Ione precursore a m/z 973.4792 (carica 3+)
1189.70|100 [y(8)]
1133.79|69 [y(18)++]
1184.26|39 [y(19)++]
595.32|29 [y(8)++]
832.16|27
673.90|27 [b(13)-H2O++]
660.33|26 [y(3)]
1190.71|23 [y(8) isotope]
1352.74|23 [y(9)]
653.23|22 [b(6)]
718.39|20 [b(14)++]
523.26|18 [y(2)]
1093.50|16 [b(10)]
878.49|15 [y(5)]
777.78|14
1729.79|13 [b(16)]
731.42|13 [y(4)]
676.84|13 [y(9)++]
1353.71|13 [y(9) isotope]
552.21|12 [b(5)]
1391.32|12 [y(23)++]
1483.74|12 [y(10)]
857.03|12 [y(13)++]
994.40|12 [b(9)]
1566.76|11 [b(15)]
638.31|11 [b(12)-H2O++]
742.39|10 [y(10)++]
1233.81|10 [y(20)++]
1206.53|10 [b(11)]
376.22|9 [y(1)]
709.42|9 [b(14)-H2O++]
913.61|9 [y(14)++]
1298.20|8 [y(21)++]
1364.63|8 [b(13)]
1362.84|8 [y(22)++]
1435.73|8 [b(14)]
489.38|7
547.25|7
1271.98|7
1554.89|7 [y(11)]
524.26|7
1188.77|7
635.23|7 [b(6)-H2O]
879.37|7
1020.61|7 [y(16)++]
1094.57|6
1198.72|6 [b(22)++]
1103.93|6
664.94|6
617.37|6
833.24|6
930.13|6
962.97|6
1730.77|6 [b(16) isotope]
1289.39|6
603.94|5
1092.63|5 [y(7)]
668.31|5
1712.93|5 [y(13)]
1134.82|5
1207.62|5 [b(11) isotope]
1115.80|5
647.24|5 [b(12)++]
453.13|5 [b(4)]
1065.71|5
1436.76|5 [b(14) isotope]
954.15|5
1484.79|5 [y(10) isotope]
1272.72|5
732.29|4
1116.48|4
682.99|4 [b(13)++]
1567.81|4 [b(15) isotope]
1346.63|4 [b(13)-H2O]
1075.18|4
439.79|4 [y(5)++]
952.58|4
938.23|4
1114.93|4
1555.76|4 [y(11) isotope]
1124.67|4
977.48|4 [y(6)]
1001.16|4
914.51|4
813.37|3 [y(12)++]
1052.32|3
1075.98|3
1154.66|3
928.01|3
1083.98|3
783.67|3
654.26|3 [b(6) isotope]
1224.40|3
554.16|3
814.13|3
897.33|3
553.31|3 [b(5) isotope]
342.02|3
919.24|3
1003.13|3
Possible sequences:
- HGEEVTPEDVLSAAMYPDVFAHFK(tmt) 0.99
Calculated monoisotopic mass: 2917.4159 Da
Mass error: -0.1 ppm
Matched intensity: 76%
Bond coverage: 22 of 23
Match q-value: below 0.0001
Species: Homo sapiens

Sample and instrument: The material is from Homo sapiens. Sample conditions: strain: SH-SY5Y; material: cell lysate; extract: streptavidin enrichment of probe-labelled proteins. Enzymatic digestion was performed using trypsin. Instrument = Orbitrap Fusion Lumos; fragmentation = CID. Low-resolution MS/MS; allow 0.5 m/z on fragment masses.